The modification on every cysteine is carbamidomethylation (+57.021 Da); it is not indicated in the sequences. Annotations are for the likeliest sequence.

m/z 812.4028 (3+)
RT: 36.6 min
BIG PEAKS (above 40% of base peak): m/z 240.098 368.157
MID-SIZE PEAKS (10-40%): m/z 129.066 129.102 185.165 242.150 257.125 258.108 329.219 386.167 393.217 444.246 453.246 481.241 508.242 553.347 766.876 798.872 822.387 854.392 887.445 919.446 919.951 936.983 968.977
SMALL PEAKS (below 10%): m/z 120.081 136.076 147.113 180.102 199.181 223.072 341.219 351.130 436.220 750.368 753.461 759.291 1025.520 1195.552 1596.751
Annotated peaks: y1 +K 147.113, y3 +M(ox)V 393.217, y4 +N(deam) 508.242, y6 +IE 750.368, y10 1195.552, y15 1596.751, y15^2+ 798.872, y17^2+ +IQ 919.446, y18^2+ +V 968.977, y19^2+ +I 1025.520, b2 +EQ 258.108, b3 +Q 386.167, y1-18 129.102, y3-64 329.219, y4-64 444.246, y15-64^2+ 766.876, y16-17^2+ 854.392, y17-64^2+ 887.445, y18-64^2+ 936.983, b2-18 240.098, b3-18 368.157, b4-18 481.241, internal QI 242.150, internal QQ 257.125, internal QIV 341.219, y17^2+ 13C 919.951
ID: EQQIVIQSSGGLSKDDIEN(deam)M(ox)VK (strong, 90%)
Modifications: deamidation on N19 and oxidation on M20
Bond coverage: 10 of 21
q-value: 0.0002
Neutral mass: 2434.187 Da
Stretches of unproven order: E1-Q2, I6-Q7, S8-L12, S13-D16, I17-E18, M20-V21

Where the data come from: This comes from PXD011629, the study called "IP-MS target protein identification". Sample conditions: material: SDS-PAGE gel band of immunoprecipitate; treatment: immunoprecipitation with monoclonal antibody; extract: antibody pull-down, in-gel digest. The digest was prepared with trypsin. Fragmentation mode: HCD.